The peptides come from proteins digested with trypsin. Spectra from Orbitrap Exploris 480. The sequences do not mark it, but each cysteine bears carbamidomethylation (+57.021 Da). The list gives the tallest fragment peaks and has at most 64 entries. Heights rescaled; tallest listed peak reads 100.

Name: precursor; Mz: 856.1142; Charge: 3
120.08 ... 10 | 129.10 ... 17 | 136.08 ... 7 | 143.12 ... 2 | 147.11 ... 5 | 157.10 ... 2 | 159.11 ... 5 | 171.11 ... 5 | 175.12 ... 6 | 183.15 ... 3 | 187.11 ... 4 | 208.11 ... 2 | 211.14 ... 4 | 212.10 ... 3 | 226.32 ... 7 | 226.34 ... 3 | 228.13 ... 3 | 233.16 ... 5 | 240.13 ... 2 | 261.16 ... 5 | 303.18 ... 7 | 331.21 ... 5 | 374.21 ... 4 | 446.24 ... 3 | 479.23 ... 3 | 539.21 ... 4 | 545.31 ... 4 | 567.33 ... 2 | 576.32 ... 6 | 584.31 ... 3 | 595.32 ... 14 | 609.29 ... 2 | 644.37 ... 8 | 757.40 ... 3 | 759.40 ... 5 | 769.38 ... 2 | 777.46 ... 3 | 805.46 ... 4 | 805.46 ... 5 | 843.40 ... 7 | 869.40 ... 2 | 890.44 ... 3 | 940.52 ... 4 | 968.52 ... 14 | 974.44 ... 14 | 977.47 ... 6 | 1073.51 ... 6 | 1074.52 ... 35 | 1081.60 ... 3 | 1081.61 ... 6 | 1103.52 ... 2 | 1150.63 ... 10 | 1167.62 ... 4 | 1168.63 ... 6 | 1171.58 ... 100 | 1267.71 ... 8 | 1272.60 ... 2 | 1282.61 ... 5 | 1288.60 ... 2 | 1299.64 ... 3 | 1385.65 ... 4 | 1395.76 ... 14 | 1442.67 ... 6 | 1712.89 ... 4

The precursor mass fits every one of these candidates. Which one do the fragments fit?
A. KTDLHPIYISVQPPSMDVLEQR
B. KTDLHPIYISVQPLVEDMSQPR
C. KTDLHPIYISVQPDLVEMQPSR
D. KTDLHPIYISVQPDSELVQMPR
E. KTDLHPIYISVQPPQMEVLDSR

Answer: A (KTDLHPIYISVQPPSMDVLEQR). The number of matched b and y ions is 17 for A, 11 for B, 11 for C, 11 for D and 12 for E.

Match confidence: confident, 99%
Fragment ions: 175.12 is y1+, 303.18 is y2+, 545.31 is y4+, 644.37 is y5+, 759.40 is y6+, 890.44 is y7+, 977.47 is y8+, 1074.52 is y9+, 1171.58 is y10+, 1299.64 is y11+, 595.32 is b5+, 805.46 is b7+, 968.52 is b8+, 1081.60 is b9+, 1168.63 is b10+, 1267.71 is b11+, 1395.76 is b12+, 1282.61 is y11-NH3+, 1150.63 is b10-H2O+, 567.33 is a5+, 777.46 is a7+, 940.52 is a8+, 159.11 is internal SV-CO, 183.15 is internal PI-CO, 187.11 is internal SV, 211.14 is internal PI, 228.13 is internal VQ, 374.21 is internal PIY, 136.08 is Imm-Y